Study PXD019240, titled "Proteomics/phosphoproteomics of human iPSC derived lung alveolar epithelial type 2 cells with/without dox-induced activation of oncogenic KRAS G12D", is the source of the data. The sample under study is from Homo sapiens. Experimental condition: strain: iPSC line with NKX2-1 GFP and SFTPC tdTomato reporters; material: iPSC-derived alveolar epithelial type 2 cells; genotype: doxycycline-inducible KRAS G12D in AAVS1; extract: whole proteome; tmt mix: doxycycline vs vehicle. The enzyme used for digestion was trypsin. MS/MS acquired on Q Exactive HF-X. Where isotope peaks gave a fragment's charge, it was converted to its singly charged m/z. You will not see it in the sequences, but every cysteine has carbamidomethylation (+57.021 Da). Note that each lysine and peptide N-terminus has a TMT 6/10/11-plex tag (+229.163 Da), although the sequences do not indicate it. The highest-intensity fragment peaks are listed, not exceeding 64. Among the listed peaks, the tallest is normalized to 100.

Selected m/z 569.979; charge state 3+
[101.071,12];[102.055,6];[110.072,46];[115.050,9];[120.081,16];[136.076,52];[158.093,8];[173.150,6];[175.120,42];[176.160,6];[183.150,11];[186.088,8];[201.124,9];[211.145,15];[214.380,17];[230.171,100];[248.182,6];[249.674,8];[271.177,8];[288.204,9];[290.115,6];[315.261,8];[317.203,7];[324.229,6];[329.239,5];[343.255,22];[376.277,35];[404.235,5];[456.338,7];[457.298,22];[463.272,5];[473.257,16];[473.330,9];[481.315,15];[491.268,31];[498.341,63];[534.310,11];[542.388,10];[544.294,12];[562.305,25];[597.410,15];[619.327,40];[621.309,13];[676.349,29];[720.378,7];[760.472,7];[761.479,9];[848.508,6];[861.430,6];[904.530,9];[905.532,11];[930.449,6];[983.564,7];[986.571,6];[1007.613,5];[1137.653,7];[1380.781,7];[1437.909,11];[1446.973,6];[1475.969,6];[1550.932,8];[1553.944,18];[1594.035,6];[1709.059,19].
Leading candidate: SSSAGGQGSYVPLLR
Reliability: 99%
Modifications: only the fixed ones | Theoretical neutral mass: 1706.9154 Da | Intensity explained: 60% | Cleavages seen: 13 of 14 | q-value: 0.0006 | Protein match: Lipolysis-stimulated lipoprotein receptor (LSR, Q86X29) | Protein positions: 363-377 | Observed mass: 1706.915 Da | Residues the ladder does not order: P12-L13
Ion assignments:
Q immonium: 101.071
internal GG: 115.050
Y immonium: 136.076
y1-NH3+: 158.093
y1+: 175.120
internal PL-CO: 183.150
internal GQ: 186.088
internal PL: 211.145
intact tag: 230.171
y4++: 249.674
y2-NH3+: 271.177
y2+: 288.204
b1+: 317.203
internal PLL: 324.229
b2+: 404.235
a3+: 463.272
b3-H2O+: 473.257
y4-NH3+: 481.315
b3+: 491.268
y4+: 498.341
a4+: 534.310
b4-H2O+: 544.294
b4+: 562.305
y5+: 597.410
b5+: 619.327
b6+: 676.349
y6+: 760.472
b8+: 861.430
y8+: 904.530
b9-H2O+: 930.449